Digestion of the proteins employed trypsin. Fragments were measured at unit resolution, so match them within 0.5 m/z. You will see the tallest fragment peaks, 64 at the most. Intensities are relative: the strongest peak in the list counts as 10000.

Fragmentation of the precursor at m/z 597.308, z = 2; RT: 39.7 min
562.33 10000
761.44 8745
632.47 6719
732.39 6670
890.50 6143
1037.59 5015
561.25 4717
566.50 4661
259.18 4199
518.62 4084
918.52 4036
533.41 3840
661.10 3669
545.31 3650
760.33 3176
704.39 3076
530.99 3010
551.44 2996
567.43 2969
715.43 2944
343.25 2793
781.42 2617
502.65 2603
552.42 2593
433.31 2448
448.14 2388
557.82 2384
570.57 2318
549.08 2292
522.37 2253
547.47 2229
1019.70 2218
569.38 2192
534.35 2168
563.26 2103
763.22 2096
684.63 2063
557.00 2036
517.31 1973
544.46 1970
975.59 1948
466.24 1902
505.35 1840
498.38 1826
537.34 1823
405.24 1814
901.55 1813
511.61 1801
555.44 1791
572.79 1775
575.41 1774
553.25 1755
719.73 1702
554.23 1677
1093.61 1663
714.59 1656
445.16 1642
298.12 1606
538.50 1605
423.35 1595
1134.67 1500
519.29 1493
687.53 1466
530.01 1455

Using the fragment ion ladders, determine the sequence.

Neutral precursor mass: 1192.601 Da, from m/z 597.308 at charge 2+.

y series, C-terminal end first, starting from the mass of water plus a proton (19.018):
y ion 533.41: +514.39 = an unread stretch
y ion 632.47: +99.06 = V
y ion 761.44: +128.97 = E
y ion 890.50: +129.06 = E
y ion 1037.59: +147.09 = F
From: last y ion; to: whole peptide (MH+); difference: 156.02 = R

b series, N-terminal residue first, counted from a proton (1.007):
b ion 433.31: +432.30 = an unread stretch
b ion 562.33: +129.02 = E
b ion 732.39: +170.06 = a gap, perhaps A + V, or G + L/I
b ion 918.52: +186.13 = W
Remaining mass between the last b ion and MH+ - H2O: 257.08 = a gap, perhaps A + W, or C(+57.02) + P, or E + K/Q, or R + T

The complement of y 533.41 lies 71.18 from b 732.39: A

Combined: RFEEVAW[gap 257.08]. These steps give only the mass of each gap.

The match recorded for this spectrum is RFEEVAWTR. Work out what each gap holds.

TR weighs 257.149, for the gap of 257.08.
Total: 1192.599 Da calculated, 1192.601 Da from the precursor.

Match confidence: 99%
Peak labels:
259.18,y2-NH3+
405.24,a3+
433.31,b3+
519.29,y8++
533.41,y4+
545.31,b4-NH3+
562.33,b4+
563.26,b4+ M+1
632.47,y5+
715.43,b6-NH3+
732.39,b6+
761.44,y6+
890.50,y7+
901.55,b7-NH3+
918.52,b7+
1037.59,y8+